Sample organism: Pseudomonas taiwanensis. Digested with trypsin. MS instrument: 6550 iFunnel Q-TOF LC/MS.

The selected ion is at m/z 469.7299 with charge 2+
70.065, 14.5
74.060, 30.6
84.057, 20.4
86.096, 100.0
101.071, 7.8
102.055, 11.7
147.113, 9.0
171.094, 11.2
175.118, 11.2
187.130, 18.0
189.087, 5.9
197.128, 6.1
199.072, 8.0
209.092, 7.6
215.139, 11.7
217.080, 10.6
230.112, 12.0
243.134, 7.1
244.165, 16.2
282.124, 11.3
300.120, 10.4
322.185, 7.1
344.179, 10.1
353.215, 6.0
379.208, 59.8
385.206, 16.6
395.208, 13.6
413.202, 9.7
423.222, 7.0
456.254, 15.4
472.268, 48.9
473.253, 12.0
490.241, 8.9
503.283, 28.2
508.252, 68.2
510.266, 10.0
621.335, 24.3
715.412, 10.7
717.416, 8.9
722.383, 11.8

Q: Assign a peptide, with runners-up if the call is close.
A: ESTLEGFR
Certainty: 99%

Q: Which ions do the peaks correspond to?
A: 74.060: imm. T, 86.096: imm. L/I, 102.055: a1, 175.118: y1, 189.087: a2, 197.128: int TL-H2O, 199.072: b2-H2O, 215.139: int TL, 217.080: b2, 243.134: int LE, 300.120: b3-H2O, 322.185: y2, 344.179: int TLE, 379.208: y3, 413.202: b4-H2O, 490.241: y4-H2O, 508.252: y4, 621.335: y5, 722.383: y6

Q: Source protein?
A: Trigger factor (tig, A0A7L9GAA9), residues 260 to 267.

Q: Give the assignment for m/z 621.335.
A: Ion y5 is the peak at m/z 621.335: the last 5 residues (LEGFR), charge 1+.

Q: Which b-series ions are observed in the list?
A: b2.